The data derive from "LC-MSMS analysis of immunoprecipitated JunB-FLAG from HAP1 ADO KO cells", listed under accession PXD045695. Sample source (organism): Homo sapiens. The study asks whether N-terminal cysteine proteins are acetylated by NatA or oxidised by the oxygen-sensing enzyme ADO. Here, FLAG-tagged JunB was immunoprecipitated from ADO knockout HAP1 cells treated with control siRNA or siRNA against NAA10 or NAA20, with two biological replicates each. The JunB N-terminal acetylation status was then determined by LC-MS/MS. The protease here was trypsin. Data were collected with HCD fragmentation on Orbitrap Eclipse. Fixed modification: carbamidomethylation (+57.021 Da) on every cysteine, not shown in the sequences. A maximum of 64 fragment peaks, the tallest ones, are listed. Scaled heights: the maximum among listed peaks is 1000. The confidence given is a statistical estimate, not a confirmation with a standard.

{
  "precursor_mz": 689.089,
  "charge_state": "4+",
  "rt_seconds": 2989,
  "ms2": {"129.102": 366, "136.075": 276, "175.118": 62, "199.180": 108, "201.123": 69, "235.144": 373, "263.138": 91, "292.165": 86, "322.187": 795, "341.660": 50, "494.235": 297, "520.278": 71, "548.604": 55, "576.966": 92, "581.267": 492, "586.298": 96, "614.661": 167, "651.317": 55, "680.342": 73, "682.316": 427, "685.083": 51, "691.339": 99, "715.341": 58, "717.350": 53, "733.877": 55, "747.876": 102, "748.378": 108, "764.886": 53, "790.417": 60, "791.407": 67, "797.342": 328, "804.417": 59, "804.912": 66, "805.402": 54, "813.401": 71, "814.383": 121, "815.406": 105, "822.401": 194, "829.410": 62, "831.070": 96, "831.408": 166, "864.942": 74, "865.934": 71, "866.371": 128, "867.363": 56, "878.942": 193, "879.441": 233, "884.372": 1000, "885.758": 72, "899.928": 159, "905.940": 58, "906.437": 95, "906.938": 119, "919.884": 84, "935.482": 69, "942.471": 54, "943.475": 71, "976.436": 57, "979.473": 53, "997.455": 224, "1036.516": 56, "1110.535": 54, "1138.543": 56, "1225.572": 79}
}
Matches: {"VYKEMYKTDLEKDIISDTSGDFR": 0.99}
Mods: none
Molecular formula: C121H189N29O42S
Calculated mass: 2752.3266 Da
Backbone bonds with an ion: 15 of 22
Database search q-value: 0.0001
Residues whose order the peaks leave open: V1-Y2, K3-E4, T8-K12, G20-D21
Assigned peaks: {"y8": 884.37, "y2": 322.19, "y5": 581.27, "y6": 682.32, "a2": 235.14, "y7": 797.34, "y4": 494.24, "Y immonium": 136.08, "b14^2+ isotope": 879.44, "y9": 997.46, "b13^2+": 822.40, "b14^2+": 878.94, "y21^3+ isotope": 831.41, "y8-18": 866.37, "b6": 814.38, "y16^2+ isotope": 906.94, "b17^3+": 691.34, "y21^3+": 831.07, "b14^3+": 586.30, "y16^2+": 906.44, "b2": 263.14, "int. YK": 292.17, "y11": 1225.57, "b13-18^2+": 813.40, "b4": 520.28, "int. IS": 201.12, "b15^2+": 935.48, "y1": 175.12, "b17^2+": 1036.52, "b5": 651.32, "b13^3+": 548.60, "b7": 942.47, "y10": 1110.54, "b12^2+": 764.89, "y6^2+": 341.66}